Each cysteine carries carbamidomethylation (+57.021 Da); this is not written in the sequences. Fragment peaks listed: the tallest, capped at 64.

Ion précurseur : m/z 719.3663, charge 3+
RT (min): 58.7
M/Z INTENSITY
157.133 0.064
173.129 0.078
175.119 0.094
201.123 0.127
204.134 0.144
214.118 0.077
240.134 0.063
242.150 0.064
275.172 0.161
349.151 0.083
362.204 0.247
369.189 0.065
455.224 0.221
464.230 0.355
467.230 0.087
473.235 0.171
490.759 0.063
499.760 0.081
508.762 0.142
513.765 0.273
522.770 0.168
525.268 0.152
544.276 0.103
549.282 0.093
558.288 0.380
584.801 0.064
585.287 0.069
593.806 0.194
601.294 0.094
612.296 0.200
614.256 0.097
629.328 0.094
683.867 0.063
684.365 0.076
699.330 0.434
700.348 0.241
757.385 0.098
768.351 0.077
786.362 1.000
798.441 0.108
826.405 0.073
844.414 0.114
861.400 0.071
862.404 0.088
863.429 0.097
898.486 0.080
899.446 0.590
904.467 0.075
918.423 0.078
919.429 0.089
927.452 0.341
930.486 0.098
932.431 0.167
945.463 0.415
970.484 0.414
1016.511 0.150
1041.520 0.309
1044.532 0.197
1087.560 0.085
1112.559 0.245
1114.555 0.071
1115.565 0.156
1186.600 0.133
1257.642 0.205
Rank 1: VSREEVGSTVAAALSSSYSAGK (confidence 99%)
Modified residues: none
Formula: C90H150N26O35
Precursor error: +0.6 ppm
Bond coverage: 15 of 21
From protein: NADH:ubiquinone oxidoreductase complex I (Esi_0013_0187, D8LEE1)
Position in protein: 500-521
What each peak is: int. TV-CO = 173.129, int. TV = 201.123, y2 = 204.134, int. AAA = 214.118, int. VAA = 242.150, y3 = 275.172, y4 = 362.204, b4-NH3 = 455.224, b9-H2O++ = 464.230, b9++ = 473.235, b10-H2O++ = 513.765, b10++ = 522.770, y5 = 525.268, b11-H2O++ = 549.282, b11++ = 558.288, b12-H2O++ = 584.801, b12-NH3++ = 585.287, b12++ = 593.806, b5 = 601.294, y6 = 612.296, b13++ = 629.328, y7 = 699.330, b7 = 757.385, y8-H2O = 768.351, y8 = 786.362, b8-H2O = 826.405, b8 = 844.414, y9 = 899.446, b9-H2O = 927.452, b9 = 945.463, y10 = 970.484, y11 = 1041.520, b10 = 1044.532, y12 = 1112.559, b11 = 1115.565, b12 = 1186.600, b13 = 1257.642

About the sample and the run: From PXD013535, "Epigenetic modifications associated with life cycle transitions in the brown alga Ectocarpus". Material from Ectocarpus siliculosus was analysed. Recorded for this sample: strain: Ec32; material: histones from isolated nuclei; extract: acid-extracted histones, SDS-PAGE gel band, protease digest. Cleavage enzyme: trypsin. Instrument used: Q Exactive HF-X. Fragmentation used: HCD.